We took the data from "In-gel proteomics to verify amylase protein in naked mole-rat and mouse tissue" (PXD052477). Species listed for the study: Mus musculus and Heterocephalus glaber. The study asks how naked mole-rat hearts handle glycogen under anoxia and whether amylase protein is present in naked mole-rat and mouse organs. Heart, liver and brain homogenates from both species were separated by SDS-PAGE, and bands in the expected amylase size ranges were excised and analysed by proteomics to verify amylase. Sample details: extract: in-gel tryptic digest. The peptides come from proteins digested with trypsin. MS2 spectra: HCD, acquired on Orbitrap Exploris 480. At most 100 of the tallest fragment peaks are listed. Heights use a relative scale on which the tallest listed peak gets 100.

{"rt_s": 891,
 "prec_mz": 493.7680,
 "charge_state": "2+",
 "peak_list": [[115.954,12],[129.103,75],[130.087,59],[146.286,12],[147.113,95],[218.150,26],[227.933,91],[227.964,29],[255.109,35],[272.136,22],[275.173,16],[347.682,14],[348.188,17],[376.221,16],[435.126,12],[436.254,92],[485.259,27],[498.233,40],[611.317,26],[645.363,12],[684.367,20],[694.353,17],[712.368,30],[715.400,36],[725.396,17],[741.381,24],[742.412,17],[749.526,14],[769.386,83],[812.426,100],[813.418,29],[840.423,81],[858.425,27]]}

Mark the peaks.
y_1 147.113
y_2 275.173
y_3 376.221
y_6 715.400
b_2 272.136
b_4 498.233
b_5 611.317
b_6 712.368
b_7 840.423
y_1-H2O 129.103
y_1-NH3 130.087
y_7-H2O 812.426
b_2-NH3 255.109
b_6-H2O 694.353
b_6-H2O++ 347.682
a_6 684.367
p-NH3++ 485.259

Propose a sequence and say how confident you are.
1. RDPEITQK (very strong)

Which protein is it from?
Usherin (Ush2a, A0AAX6QJC3, Heterocephalus glaber), residues 1654 to 1661; number of other genes with the same peptide: 1.

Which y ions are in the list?
y1, y2, y3 and y6.